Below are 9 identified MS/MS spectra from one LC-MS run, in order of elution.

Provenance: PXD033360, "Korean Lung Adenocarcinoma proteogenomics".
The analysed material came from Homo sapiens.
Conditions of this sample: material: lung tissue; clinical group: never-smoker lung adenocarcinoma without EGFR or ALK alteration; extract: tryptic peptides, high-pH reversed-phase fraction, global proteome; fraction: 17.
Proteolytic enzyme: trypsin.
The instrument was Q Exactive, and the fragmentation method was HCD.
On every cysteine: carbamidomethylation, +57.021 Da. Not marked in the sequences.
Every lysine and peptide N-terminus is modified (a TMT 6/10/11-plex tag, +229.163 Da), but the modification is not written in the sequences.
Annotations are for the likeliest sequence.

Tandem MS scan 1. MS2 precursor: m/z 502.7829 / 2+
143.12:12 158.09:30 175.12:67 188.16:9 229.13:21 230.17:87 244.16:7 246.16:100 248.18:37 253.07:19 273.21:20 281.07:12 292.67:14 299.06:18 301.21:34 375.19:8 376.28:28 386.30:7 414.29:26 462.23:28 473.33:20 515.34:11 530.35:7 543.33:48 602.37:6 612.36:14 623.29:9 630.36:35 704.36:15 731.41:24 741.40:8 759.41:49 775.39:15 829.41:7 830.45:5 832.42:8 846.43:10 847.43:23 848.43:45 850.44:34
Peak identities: {"y1 +R": 175.12, "y2 +A": 246.16, "y4 +SE": 462.23, "y6 +LE": 704.36, "b1 +A": 301.21, "b2 +L": 414.29, "b3 +E": 543.33, "b4 +S": 630.36, "b5 +E": 759.41, "y1-NH3": 158.09, "y2-NH3": 229.13, "b4-H2O": 612.36, "b5-H2O": 741.40, "a1": 273.21, "a2": 386.30, "a3": 515.34, "a4": 602.37, "a5": 731.41, "tag ion": 230.17}
Top hit: ALESEAR
Confidence in the match: 99%
Other possibilities: -
Order not fixed by the main ion series: none

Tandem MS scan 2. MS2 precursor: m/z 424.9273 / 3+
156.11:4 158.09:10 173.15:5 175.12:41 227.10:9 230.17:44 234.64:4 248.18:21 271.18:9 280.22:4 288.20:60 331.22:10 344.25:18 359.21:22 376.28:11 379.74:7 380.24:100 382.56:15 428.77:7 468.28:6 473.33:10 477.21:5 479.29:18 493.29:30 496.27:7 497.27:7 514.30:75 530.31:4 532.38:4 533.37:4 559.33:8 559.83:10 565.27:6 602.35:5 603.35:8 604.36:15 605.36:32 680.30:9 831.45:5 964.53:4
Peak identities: {"y1 +R": 175.12, "y2 +L": 288.20, "y4 +PE": 514.30, "b3^2 +KGD": 380.24, "b4^2 +P": 428.77, "b5^2 +E": 493.29, "y1-NH3": 158.09, "y2-NH3": 271.18, "y4-NH3": 497.27, "internal PE": 227.10, "tag ion": 230.17}
Top hit: KGDPELR
Confidence in the match: 98%
Other possibilities: -
Order not fixed by the main ion series: K1-D3

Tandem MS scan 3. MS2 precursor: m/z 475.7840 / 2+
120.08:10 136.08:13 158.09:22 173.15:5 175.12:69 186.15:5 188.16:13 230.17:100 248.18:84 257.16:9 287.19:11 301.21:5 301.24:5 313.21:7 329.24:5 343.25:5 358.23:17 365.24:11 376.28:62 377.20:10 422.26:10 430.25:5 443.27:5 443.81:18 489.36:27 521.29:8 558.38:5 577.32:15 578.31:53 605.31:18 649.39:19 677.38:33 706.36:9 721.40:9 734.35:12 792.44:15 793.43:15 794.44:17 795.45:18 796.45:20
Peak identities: {"y1 +R": 175.12, "b1 +G": 287.19, "b2 +A": 358.23, "b3 +Y": 521.29, "b4 +G": 578.31, "b5 +V": 677.38, "y1-NH3": 158.09, "y2-NH3": 257.16, "a5": 649.39, "imm. Y": 136.08, "tag ion": 230.17}
Top hit: GAYGVVR
Confidence in the match: 98%
Other possibilities: -
Order not fixed by the main ion series: none

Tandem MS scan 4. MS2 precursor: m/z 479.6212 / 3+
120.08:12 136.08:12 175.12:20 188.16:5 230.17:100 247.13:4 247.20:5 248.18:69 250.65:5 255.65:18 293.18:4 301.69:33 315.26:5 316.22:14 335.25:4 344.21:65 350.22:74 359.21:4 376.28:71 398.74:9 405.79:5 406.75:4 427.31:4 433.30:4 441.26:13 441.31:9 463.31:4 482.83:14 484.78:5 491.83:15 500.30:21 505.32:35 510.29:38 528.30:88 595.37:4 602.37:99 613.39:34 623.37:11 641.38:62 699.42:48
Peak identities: {"y1 +K": 376.28, "y2 +E": 505.32, "y3 +P": 602.37, "y3^2": 301.69, "y4 +P": 699.42, "y4^2": 350.22, "y5^2 +P": 398.74, "b1 +N": 344.21, "b2 +P": 441.26, "b3 +S": 528.30, "b4 +L": 641.38, "b3-H2O": 510.29, "b4-H2O": 623.37, "a1": 316.22, "a3": 500.30, "a4": 613.39, "tag ion": 230.17}
Top hit: NPSLPPPEK
Confidence in the match: 99%
Other possibilities: -
Order not fixed by the main ion series: none

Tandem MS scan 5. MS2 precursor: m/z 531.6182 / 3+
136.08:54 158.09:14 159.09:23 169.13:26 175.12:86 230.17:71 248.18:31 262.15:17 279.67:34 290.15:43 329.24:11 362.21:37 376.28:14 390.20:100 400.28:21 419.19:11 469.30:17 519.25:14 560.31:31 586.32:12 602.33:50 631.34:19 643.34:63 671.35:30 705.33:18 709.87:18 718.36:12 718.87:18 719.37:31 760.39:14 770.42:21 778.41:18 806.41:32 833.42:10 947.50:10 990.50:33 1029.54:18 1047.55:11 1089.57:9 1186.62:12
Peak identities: {"y1 +R": 175.12, "y2 +D": 290.15, "y3 +E": 419.19, "y10^2": 602.33, "b1 +C": 390.20, "b3 +PV": 586.32, "b4 +G": 643.34, "b5 +Y": 806.41, "b10^2": 709.87, "y1-NH3": 158.09, "y5-NH3": 671.35, "y6-NH3": 770.42, "y8-NH3": 990.50, "y9-NH3": 1089.57, "y10-NH3": 1186.62, "a1": 362.21, "a5": 778.41, "imm. Y": 136.08, "tag ion": 230.17}
Top hit: CPVGYVLREDR
Confidence in the match: 99%
Other possibilities: -
Order not fixed by the main ion series: P2-V3, V6-R8

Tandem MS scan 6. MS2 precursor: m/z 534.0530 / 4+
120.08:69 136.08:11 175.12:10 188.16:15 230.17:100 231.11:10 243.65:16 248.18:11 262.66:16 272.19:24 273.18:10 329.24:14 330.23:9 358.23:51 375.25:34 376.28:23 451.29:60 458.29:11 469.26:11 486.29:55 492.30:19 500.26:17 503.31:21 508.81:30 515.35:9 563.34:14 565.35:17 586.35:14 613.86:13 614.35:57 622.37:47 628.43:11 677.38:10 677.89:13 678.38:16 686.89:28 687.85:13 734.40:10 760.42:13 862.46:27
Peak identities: {"y1 +K": 376.28, "y5^2": 451.29, "y6^2 +D": 508.81, "y7^2 +L": 565.35, "y8^2 +N": 622.37, "y9^2 +E": 686.89, "y10^2 +F": 760.42, "b1 +Q": 358.23, "b2 +Q": 486.29, "b3 +Q": 614.35, "y2-NH3": 515.35, "y3-NH3": 628.43, "y8-NH3^2": 613.86, "y9-H2O^2": 677.89, "y9-NH3^2": 678.38, "b2-NH3": 469.26, "a1": 330.23, "a2": 458.29, "a3": 586.35, "imm. F": 120.08, "tag ion": 230.17}
Top hit: QQQFENLDQQLRK
Confidence in the match: 99%
Other possibilities: -
Order not fixed by the main ion series: Q9-R12

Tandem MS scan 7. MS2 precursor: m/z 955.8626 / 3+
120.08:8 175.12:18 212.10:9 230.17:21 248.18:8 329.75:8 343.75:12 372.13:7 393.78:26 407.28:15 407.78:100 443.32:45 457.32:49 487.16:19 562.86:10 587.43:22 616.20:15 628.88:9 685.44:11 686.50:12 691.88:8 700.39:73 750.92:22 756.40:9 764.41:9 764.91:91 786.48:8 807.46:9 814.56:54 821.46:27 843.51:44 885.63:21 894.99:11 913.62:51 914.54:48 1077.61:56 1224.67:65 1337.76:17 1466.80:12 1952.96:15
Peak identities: {"y1 +R": 175.12, "y6": 685.44, "y7 +T": 786.48, "y8 +G": 843.51, "y9 +A": 914.54, "y10 +Y": 1077.61, "y11 +F": 1224.67, "y12 +I": 1337.76, "y13 +E": 1466.80, "y17": 1952.96, "b1 +K": 587.43, "b2 +V": 686.50, "b2^2": 343.75, "b3 +Q": 814.56, "b3^2": 407.78, "b4 +V": 913.62, "b4^2": 457.32, "b6^2 +PN": 562.86, "b8^2 +CD": 700.39, "b9^2 +E": 764.91, "b10^2 +I": 821.46, "b11^2 +F": 894.99, "b8-NH3^2": 691.88, "b9-NH3^2": 756.40, "a4": 885.63, "internal PN": 212.10, "internal PNC": 372.13, "internal PNCD": 487.16, "internal PNCDE": 616.20, "imm. F": 120.08, "tag ion": 230.17}
Top hit: KVQVPNCDEIFYAGTGNLLLR
Confidence in the match: 99%
Other possibilities: -
Order not fixed by the main ion series: P5-N6, C7-D8, G16-L20

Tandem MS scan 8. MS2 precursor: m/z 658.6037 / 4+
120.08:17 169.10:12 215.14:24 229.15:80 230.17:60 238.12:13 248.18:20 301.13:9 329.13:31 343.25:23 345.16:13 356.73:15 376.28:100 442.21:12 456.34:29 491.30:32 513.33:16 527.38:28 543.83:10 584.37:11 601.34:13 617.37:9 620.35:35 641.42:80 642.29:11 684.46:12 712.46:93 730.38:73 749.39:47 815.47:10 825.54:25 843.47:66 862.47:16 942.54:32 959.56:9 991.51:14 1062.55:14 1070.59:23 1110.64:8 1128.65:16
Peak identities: {"y1 +K": 376.28, "y2 +D": 491.30, "y3 +E": 620.35, "y4 +E": 749.39, "y5 +I": 862.47, "y6 +E": 991.51, "y7 +A": 1062.55, "b1 +I": 343.25, "b2 +I": 456.34, "b3 +A": 527.38, "b4 +N": 641.42, "b5 +A": 712.46, "b6 +L": 825.54, "b9 +SSE": 1128.65, "b9-H2O": 1110.64, "a5": 684.46, "internal PA": 169.10, "internal PAC": 329.13, "internal ACL": 345.16, "internal PACL": 442.21, "internal PACLAE": 642.29, "tag ion": 230.17}
Top hit: IIANALSSEPACLAEIEEDK
Confidence in the match: 99%
Other possibilities: -
Order not fixed by the main ion series: S7-E9, P10-L13

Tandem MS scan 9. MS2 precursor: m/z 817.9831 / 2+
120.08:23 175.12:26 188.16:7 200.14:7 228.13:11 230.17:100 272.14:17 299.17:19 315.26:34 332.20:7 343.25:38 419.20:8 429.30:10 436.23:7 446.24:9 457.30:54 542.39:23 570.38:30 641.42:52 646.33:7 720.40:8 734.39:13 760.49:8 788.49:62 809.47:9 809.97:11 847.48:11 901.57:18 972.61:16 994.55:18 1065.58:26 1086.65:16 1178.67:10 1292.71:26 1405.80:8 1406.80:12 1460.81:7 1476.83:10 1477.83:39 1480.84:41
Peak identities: {"y1 +R": 175.12, "y3 +FN": 436.23, "y6 +ANL": 734.39, "y7 +I": 847.48, "y8 +F": 994.55, "y9 +A": 1065.58, "y10 +L": 1178.67, "y11 +N": 1292.71, "b1 +L": 343.25, "b2 +N": 457.30, "b3 +L": 570.38, "b4 +A": 641.42, "b5 +F": 788.49, "b6 +I": 901.57, "b7 +A": 972.61, "b8 +N": 1086.65, "y2-NH3": 272.14, "y3-NH3": 419.20, "y5-NH3": 646.33, "a1": 315.26, "a2": 429.30, "a3": 542.39, "a5": 760.49, "precursor-NH3^2": 809.47, "internal NL-CO": 200.14, "internal NL": 228.13, "internal NLA": 299.17, "internal LAF": 332.20, "internal NLAF": 446.24, "imm. F": 120.08, "tag ion": 230.17, "precursor-NH3^2 M+1": 809.97}
Top hit: LNLAFIANLFNR
Confidence in the match: 99%
Other possibilities: -
Order not fixed by the main ion series: F10-N11